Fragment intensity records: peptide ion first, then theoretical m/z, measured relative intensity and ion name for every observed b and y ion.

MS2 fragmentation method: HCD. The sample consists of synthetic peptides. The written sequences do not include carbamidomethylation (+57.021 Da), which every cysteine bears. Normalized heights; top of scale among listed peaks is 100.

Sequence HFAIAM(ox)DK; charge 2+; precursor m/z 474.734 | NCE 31
147.113 : 22 y1+; 262.140 : 26 y2+; 285.135 : 100 b2+
356.172 : 19 b3+; 409.175 : 18 y3+; 469.256 : 17 b4+
480.212 : 31 y4+; 540.293 : 20 b5+; 593.296 : 15 y5+
664.333 : 64 y6+; 687.328 : 3 b6+; 802.355 : 4 b7+
811.402 : 45 y7+

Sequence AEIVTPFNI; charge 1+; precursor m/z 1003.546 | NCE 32
201.087 : 45 b2+; 246.145 : 46 y2+; 314.171 : 57 b3+
393.213 : 16 y3+; 413.239 : 16 b4+; 490.266 : 100 y4+
514.287 : 15 b5+; 591.314 : 31 y5+; 611.340 : 2 b6+

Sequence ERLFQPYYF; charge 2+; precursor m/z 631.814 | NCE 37
166.086 : 20 y1+; 286.151 : 5 b2+; 329.150 : 17 y2+
337.685 : 10 b5++; 386.211 : 4 b6++; 399.235 : 4 b3+
546.303 : 21 b4+; 589.266 : 2 y4+; 674.362 : 100 b5+
771.415 : 4 b6+; 934.478 : 30 b7+; 1097.542 : 3 b8+

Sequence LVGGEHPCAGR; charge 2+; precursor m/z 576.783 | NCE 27
175.119 : 1 y1+; 213.160 : 14 b2+; 232.140 : 1 y2+
270.181 : 1 b3+; 303.178 : 1 y3+; 327.203 : 1 b4+
349.164 : 13 y6++; 413.685 : 1 y7++; 442.196 : 9 y8++
456.245 : 6 b5+; 463.208 : 3 y4+; 470.706 : 100 y9++
520.241 : 39 y10++; 560.261 : 68 y5+; 593.304 : 32 b6+
690.357 : 1 b7+; 697.320 : 23 y6+; 826.362 : 4 y7+
850.388 : 1 b8+; 883.384 : 4 y8+; 921.425 : 1 b9+
940.405 : 60 y9+; 978.446 : 1 b10+; 1039.474 : 1 y10+

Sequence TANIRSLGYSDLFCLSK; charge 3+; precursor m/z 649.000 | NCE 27
147.113 : 7 y1+; 173.092 : 37 b2+; 234.145 : 16 y2+
287.135 : 8 b3+; 322.180 : 1 b6++; 327.668 : 2 y5++
347.229 : 8 y3+; 384.210 : 4 y6++; 400.219 : 1 b4+
407.233 : 2 b8++; 485.239 : 4 y8++; 488.764 : 6 b9++
507.260 : 26 y4+; 532.280 : 3 b10++; 556.320 : 4 b5+
566.771 : 2 y9++; 589.794 : 11 b11++; 646.336 : 3 b12++
651.824 : 1 y11++; 654.328 : 62 y5+; 756.436 : 13 b7+
767.412 : 30 y6+; 773.390 : 14 y13++; 799.885 : 1 b14++
813.458 : 38 b8+; 829.932 : 15 y14++; 882.439 : 35 y7+
886.954 : 100 y15++; 922.472 : 17 y16++; 969.471 : 42 y8+
976.521 : 21 b9+; 1063.553 : 4 b10+; 1132.534 : 4 y9+
1178.580 : 17 b11+; 1189.556 : 11 y10+; 1291.664 : 3 b12+
1389.672 : 1 y12+

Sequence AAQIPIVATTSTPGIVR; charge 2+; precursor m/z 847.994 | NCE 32
143.081 : 9 b2+; 175.119 : 7 y1+; 271.140 : 67 b3+
274.187 : 1 y2+; 384.224 : 7 b4+; 481.277 : 2 b5+
541.346 : 10 y5+; 594.361 : 1 b6+; 642.393 : 4 y6+
656.385 : 3 y13++; 693.429 : 1 b7+; 729.425 : 8 y7+
830.473 : 8 y8+; 931.521 : 16 y9+; 1002.558 : 26 y10+
1101.626 : 17 y11+; 1214.710 : 4 y12+; 1311.763 : 100 y13+
1424.847 : 3 y14+

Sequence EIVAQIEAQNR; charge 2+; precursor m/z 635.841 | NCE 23
175.119 : 4 y1+; 243.134 : 58 b2+; 289.162 : 12 y2+
342.202 : 39 b3+; 365.696 : 1 y6++; 413.239 : 19 b4+
417.220 : 16 y3+; 429.725 : 13 y7++; 465.244 : 16 y8++
488.258 : 38 y4+; 514.778 : 41 y9++; 541.298 : 25 b5+
571.320 : 2 y10++; 617.300 : 100 y5+; 654.382 : 18 b6+
730.384 : 85 y6+; 783.425 : 6 b7+; 854.462 : 4 b8+
858.443 : 58 y7+; 929.480 : 80 y8+; 982.520 : 2 b9+
1028.548 : 37 y9+; 1096.563 : 1 b10+